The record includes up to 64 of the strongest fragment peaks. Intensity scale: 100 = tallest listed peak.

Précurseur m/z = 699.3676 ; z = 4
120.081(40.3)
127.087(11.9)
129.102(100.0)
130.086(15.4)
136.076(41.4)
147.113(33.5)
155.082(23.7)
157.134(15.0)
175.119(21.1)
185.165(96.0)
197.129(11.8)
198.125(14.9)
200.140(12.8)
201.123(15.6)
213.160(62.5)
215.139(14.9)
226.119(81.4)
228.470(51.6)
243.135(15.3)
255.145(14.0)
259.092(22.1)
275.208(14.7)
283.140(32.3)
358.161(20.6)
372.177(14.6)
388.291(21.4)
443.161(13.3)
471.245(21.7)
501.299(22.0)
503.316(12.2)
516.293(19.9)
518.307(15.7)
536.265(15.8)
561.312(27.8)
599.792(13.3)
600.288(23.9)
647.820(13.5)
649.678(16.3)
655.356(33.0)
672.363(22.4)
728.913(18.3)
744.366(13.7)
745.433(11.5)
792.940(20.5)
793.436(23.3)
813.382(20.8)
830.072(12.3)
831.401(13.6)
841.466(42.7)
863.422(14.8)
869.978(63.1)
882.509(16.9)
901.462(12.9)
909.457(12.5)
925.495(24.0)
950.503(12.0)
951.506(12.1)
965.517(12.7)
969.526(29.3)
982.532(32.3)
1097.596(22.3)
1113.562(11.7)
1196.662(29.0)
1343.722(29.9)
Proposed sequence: VLEEVCASPQGPGALFVQSHLEDLKK, 0.99
Precursor error: +1.5 ppm; Explained intensity: 72%; Backbone bonds with an ion: 17 of 25; Species: Homo sapiens; Neutral mass: 2793.441 Da
Peak identities: 147.11 [y1], 275.21 [y2], 388.29 [y3], 503.32 [y4], 882.51 [y7], 969.53 [y8], 1097.60 [y9], 1196.66 [y10], 1343.72 [y11], 672.36 [y11²⁺], 728.91 [y12²⁺], 792.94 [y14²⁺], 841.47 [y15²⁺], 561.31 [y15³⁺], 869.98 [y16²⁺], 982.53 [y18²⁺], 655.36 [y18³⁺], 213.16 [b2], 471.25 [b4], 744.37 [b7], 831.40 [b8], 129.10 [y1-H2O], 130.09 [y1-NH3], 925.50 [y17-NH3²⁺], 813.38 [b8-H2O], 185.17 [a2], 127.09 [GP-CO internal], 155.08 [GP internal], 198.13 [PQ-CO internal], 215.14 [LE-CO internal], 226.12 [PQ internal], 243.14 [LE internal], 259.09 [EE internal], 283.14 [PQG internal], 358.16 [EEV internal], 372.18 [LEE internal], 120.08 [imm(F)], 793.44 [y14²⁺ isotope]

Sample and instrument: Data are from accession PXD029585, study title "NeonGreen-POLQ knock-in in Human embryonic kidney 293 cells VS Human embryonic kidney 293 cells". Biological source: Homo sapiens. Conditions of this sample: strain: HEK-293T; material: nuclear extract; extract: mNeonGreen-Trap immunoprecipitation. Proteins were subjected to digestion with trypsin. How were the spectra acquired? On Orbitrap Exploris 480, using HCD.